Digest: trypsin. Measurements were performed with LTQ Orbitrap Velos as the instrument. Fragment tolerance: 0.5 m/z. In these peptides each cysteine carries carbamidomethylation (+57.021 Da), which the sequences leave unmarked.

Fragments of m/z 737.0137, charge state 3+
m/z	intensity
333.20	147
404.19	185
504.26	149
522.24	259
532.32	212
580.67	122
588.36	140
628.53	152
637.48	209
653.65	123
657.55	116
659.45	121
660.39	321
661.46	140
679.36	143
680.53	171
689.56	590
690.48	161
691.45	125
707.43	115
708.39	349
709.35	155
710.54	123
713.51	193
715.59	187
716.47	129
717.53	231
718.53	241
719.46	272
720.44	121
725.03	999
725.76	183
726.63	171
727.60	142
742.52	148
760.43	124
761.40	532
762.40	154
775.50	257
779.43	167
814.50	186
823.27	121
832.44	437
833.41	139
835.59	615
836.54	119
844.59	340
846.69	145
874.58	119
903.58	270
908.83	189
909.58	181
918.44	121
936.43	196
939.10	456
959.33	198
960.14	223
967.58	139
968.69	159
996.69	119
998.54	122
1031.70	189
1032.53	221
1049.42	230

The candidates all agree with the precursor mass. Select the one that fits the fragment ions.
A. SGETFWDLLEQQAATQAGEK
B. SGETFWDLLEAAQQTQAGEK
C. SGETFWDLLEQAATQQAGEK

Candidate C. b and y ions matched to peaks: 17 for A, 17 for B and 19 for C.

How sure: confident, 99%
Assignments: y3 (333.20), y4 (404.19), b5-H2O (504.26), b5 (522.24), y5 (532.32), y12^2 (637.48), y6 (660.39), y6 13C (661.46), b12^2 (689.56), b6 (708.39), b6 13C (709.35), b13^2 (725.03), y7 (761.40), y7 13C (762.40), b14^2 (775.50), b7 (823.27), y8 (832.44), y8 13C (833.41), y15-H2O^2 (835.59), y15^2 (844.59), y9 or b16^2 (903.58), b8-H2O or y16^2 (918.44), b8 (936.43), b17^2 (939.10), b18^2 (967.58), y17^2 (968.69)